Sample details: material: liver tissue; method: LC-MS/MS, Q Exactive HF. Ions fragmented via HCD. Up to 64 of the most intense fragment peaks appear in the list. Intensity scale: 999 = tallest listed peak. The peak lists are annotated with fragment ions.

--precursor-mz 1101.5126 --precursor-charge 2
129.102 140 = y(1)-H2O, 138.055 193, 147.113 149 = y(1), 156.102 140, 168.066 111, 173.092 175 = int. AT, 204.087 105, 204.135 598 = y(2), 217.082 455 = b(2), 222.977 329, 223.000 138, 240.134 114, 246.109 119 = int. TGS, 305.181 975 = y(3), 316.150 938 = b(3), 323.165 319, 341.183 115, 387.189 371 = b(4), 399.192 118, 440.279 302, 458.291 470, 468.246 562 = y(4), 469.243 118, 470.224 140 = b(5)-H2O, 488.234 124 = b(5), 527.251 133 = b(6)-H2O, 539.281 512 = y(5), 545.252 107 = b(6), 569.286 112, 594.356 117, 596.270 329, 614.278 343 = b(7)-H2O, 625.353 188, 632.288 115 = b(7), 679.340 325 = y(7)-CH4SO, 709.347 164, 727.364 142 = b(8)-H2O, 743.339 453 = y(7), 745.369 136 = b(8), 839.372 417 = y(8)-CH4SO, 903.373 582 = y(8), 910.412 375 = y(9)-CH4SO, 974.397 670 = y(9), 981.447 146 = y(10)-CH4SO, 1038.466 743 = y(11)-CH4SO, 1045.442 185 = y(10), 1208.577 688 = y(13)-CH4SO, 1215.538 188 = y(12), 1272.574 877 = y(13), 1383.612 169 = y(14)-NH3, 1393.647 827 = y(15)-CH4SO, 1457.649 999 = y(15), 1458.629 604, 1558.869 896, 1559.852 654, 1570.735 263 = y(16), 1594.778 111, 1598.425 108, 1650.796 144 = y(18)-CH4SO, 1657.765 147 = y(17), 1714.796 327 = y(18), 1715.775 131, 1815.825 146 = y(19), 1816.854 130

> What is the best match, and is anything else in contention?
TDVATGSLGQGLGAAC[+57.0215]GM[+15.9949]AYTGK
Conf.: very high, 99%

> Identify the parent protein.
Transketolase (TKT, P29401), residues 118 to 140.

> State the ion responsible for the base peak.
The signal at m/z 1457.649 is annotated y(15): the last 15 residues (GQGLGAACGMAYTGK), charge 1+.

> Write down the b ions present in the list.
b2, b3, b4, b5, b6, b7 and b8.